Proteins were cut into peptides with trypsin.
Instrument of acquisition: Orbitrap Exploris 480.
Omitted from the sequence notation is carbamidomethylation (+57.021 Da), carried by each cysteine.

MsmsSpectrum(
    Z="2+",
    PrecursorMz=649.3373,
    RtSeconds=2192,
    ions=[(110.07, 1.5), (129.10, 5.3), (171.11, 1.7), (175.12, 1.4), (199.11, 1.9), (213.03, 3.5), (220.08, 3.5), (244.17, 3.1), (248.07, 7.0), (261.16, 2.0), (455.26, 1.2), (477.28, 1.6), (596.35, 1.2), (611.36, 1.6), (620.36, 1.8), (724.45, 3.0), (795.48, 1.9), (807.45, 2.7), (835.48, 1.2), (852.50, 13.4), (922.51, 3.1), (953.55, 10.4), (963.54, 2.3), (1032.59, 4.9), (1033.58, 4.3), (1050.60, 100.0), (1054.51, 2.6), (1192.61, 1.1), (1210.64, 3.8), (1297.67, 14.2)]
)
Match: SCPTGAIRPNPK (confidence 99%)
Molecular formula: C54H92N18O17S; Calculated monoisotopic mass: 1296.6609 Da; Share of listed intensity explained: 91%; Backbone bonds with an ion: 9 of 11; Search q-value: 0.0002; Precursor neutral mass: 1296.660 Da
Annotation:
129.10: y1-H2O
171.11: int. PT-CO
199.11: int. PT
220.08: a2
244.17: y2
248.07: b2
455.26: y4
477.28: y9^2
596.35: int. PTGAIR
611.36: y5
724.45: y6
795.48: y7
835.48: y8-NH3
852.50: y8
953.55: y9
1032.59: y10-H2O
1033.58: y10-NH3
1050.60: y10
1054.51: b10
1210.64: y11
1297.67: prec